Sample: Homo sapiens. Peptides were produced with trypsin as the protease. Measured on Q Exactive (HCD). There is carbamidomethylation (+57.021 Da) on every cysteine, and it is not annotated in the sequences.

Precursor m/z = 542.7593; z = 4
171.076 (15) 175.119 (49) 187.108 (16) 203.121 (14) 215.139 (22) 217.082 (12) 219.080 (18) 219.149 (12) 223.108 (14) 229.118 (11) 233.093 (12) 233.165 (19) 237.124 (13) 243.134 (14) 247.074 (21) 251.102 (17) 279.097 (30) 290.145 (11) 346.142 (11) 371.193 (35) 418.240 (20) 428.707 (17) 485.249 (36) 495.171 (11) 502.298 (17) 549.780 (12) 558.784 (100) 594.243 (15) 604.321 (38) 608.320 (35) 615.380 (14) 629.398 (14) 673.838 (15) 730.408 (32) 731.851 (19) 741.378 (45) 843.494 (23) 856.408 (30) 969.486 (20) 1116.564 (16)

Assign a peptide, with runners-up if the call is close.
YDVDTLDMVFLDHWKDR
Probability correct: 0.99
Not ruled out: none

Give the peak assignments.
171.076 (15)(?) 175.119 (49)(y1) 187.108 (16)(?) 203.121 (14)(?) 215.139 (22)(internal-TL) 217.082 (12)(internal-DT) 219.080 (18)(internal-DM-CO) 219.149 (12)(?) 223.108 (14)(?) 229.118 (11)(internal-LD) 233.093 (12)(?) 233.165 (19)(?) 237.124 (13)(?) 243.134 (14)(?) 247.074 (21)(internal-DM) 251.102 (17)(a2) 279.097 (30)(b2) 290.145 (11)(y2) 346.142 (11)(internal-DMV) 371.193 (35)(y5++) 418.240 (20)(y3) 428.707 (17)(y6++) 485.249 (36)(y7++) 495.171 (11)(?) 502.298 (17)(?) 549.780 (12)(y8-H2O++) 558.784 (100)(y8++) 594.243 (15)(b5) 604.321 (38)(y4) 608.320 (35)(y9++) 615.380 (14)(?) 629.398 (14)(?) 673.838 (15)(y10++) 730.408 (32)(?) 731.851 (19)(?) 741.378 (45)(y5) 843.494 (23)(?) 856.408 (30)(y6) 969.486 (20)(y7) 1116.564 (16)(y8)

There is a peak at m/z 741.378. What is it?
The ion y5 gives the peak at m/z 741.378; it corresponds to the last 5 residues (HWKDR), charge 1+.

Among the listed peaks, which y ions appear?
y1, y2, y3, y4, y5, y6, y7, y8, y9 and y10.

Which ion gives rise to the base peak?
The peak at m/z 558.784 comes from y8++, that is, the last 8 residues (FLDHWKDR), charge 2+.

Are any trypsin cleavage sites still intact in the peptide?
The chain stayed uncut after K15, which makes 1.